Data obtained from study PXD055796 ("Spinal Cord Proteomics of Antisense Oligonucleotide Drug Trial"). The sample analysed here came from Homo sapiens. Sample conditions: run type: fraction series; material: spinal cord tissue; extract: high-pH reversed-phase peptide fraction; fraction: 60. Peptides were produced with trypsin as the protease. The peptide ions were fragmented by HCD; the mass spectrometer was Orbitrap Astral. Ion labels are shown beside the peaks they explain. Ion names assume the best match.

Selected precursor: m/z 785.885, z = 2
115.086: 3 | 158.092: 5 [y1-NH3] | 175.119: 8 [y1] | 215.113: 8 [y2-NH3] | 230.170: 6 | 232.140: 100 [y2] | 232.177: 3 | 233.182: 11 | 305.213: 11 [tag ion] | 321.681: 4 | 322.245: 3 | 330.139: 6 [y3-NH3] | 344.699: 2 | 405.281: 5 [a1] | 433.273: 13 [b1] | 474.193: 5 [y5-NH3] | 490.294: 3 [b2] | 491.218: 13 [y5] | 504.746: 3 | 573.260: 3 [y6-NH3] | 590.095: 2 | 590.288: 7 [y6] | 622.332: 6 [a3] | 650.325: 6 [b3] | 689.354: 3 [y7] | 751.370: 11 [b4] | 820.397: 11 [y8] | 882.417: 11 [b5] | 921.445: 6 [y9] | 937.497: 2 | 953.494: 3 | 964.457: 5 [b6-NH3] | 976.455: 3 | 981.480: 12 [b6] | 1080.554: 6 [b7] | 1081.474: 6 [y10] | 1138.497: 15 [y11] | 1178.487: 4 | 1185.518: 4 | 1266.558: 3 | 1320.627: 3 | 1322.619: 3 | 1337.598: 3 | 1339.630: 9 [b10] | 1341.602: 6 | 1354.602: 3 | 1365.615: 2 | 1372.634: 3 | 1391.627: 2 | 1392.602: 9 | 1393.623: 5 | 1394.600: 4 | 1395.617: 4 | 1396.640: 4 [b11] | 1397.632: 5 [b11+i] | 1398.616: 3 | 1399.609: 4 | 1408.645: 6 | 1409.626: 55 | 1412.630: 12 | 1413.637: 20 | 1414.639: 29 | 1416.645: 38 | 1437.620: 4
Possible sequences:
1. [+304.2071]-QGC[+57.0215]TMVVGSDGR (high)
Modified residues: a TMTpro tag on the N-terminus and carbamidomethylation on C3 | Share of listed intensity explained: 52% | Bond coverage: 9 of 11 | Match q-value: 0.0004 | Source protein: Phosphoglucomutase-like protein 5 (PGM5, Q15124) | Protein's organism: Homo sapiens | Observed mass: 1569.755 Da